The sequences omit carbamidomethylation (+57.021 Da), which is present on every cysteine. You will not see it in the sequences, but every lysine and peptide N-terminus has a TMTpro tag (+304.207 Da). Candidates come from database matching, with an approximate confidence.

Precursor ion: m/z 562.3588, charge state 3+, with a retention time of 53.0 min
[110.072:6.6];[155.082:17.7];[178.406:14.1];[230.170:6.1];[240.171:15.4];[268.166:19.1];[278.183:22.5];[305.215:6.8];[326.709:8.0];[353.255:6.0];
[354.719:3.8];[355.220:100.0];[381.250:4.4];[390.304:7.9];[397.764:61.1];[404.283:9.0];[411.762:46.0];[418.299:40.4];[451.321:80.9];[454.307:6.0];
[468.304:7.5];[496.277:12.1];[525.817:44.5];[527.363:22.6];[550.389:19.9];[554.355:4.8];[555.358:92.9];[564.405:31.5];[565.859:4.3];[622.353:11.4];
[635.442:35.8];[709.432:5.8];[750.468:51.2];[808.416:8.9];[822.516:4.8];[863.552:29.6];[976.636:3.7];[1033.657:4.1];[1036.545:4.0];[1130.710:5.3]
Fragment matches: y1 451.321; y2 564.405; y3 635.442; y4 750.468; y5 863.552; y6 976.636; y7 1033.657; y8 1130.710; y8^2+ 565.859; b1 418.299; b2 555.358; b2^2+ 278.183; b3^2+ 326.709; b4 709.432; b4^2+ 355.220; b5 822.516; b5^2+ 411.762; b6^2+ 468.304; b7^2+ 525.817; a1 390.304; a2 527.363; PG internal 155.082; PGI internal 268.166; PGII internal 381.250; PGIID internal 496.277; imm(H) 110.072; intact tag 305.215
Putative peptide: LHPGIIDAIK, probability 0.99
Modified residues: only the fixed ones
Error: +0.8 ppm
Intensity explained: 81%
Cleavages seen: 9 of 9
Organism: Homo sapiens

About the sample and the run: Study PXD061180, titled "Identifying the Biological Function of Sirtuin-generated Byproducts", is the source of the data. This sample is of Homo sapiens origin. Conditions of this sample: strain: HCT116; material: cell lysate; extract: soluble fraction after 48-58 °C heat gradient; multiplexed treatments: water control, O-acetyl-ADP-ribose, ADP-ribose, nicotinamide, NAD, AMP (1 mM each). Proteolysis: trypsin. Which instrument and fragmentation? Orbitrap Fusion Lumos and HCD.